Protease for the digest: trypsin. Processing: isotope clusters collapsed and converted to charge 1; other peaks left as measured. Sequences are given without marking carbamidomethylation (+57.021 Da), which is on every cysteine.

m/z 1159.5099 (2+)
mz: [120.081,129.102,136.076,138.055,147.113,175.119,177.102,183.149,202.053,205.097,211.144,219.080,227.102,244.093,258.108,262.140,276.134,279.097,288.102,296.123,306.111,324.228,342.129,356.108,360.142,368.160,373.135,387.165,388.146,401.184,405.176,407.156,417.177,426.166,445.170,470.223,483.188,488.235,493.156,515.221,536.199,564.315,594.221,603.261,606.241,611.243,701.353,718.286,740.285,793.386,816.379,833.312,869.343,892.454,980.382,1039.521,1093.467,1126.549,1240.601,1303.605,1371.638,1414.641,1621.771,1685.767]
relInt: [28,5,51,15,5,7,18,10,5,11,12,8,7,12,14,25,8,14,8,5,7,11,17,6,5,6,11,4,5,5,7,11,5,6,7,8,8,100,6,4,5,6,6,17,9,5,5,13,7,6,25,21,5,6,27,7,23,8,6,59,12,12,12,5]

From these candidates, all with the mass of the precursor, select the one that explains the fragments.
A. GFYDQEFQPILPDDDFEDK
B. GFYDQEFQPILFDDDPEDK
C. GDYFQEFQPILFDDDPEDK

Answer: B
A count of matched b and y ions gives 10 for A, 14 for B and 12 for C.

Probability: 99%
Peak identities: 120.081 (F immonium); 129.102 (y1-H2O); 136.076 (Y immonium); 147.113 (y1); 177.102 (a2); 183.149 (internal-PI-CO); 205.097 (b2); 211.144 (internal-PI); 227.102 (internal-PE); 244.093 (internal-DQ); 258.108 (internal-QE); 262.140 (y2); 276.134 (internal-FQ); 279.097 (internal-YD); 324.228 (internal-PIL); 342.129 (internal-DPE); 368.160 (b3); 373.135 (internal-DQE); 387.165 (internal-QEF-H2O); 405.176 (internal-QEF); 407.156 (internal-YDQ); 426.166 (internal-FYD); 470.223 (y4-H2O); 483.188 (b4); 488.235 (y4); 493.156 (internal-FDDD); 536.199 (internal-YDQE); 594.221 (b5-NH3); 603.261 (y5); 611.243 (b5); 701.353 (internal-PILFDD); 718.286 (y6); 740.285 (b6); 833.312 (y7); 869.343 (b7-H2O); 980.382 (y8); 1093.467 (y9); 1303.605 (y11); 1414.641 (y12-NH3)